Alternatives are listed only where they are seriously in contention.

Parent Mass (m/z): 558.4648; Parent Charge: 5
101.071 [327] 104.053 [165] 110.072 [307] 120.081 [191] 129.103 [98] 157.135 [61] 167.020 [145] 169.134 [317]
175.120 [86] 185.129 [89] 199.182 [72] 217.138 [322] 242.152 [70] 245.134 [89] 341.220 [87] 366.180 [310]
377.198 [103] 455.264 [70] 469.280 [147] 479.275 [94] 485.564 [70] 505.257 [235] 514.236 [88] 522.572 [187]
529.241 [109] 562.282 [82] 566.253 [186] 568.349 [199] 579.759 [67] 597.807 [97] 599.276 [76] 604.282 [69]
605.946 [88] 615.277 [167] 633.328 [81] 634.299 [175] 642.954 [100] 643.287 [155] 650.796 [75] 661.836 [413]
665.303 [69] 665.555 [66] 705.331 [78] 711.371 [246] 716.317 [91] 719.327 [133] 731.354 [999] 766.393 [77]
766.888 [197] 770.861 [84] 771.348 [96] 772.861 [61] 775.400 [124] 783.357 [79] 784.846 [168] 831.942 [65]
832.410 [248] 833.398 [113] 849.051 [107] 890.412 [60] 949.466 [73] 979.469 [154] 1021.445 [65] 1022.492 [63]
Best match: IMDTTLRDGMHAMAHQFTPEQMAR
Confidence: very likely
Formula: C116H186N36O36S4
Calculated monoisotopic mass: 2787.2713 Da
Precursor error: +5.8 ppm
Measured neutral mass: 2787.288 Da
Residues whose order the peaks leave open: I1-M2, D3-L6, R7-A14, H15-Q16, M22-A23
Ion assignments: 175.120 y1 +R, 377.198 y3 +MA, 505.257 y4 +Q, 634.299 y5 +E, 731.354 y6 +P, 366.180 y6++, 832.410 y7 +T, 979.469 y8 +F, 705.331 y18+++, 245.134 b2 +IM, 772.861 b14++, 217.138 a2, 101.071 immonium Q, 104.053 immonium M, 110.072 immonium H, 120.081 immonium F

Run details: Species of origin: Desulfofundulus sp. TPOSR. Sample conditions: strain: TPOSR (DSM 110707); genome: GCF_011393055.1; material: cells; treatment: lactate (20 mM) as electron donor; time: mid-exponential phase. The enzyme used for digestion was trypsin. Run on Orbitrap Exploris 480, fragmented with HCD.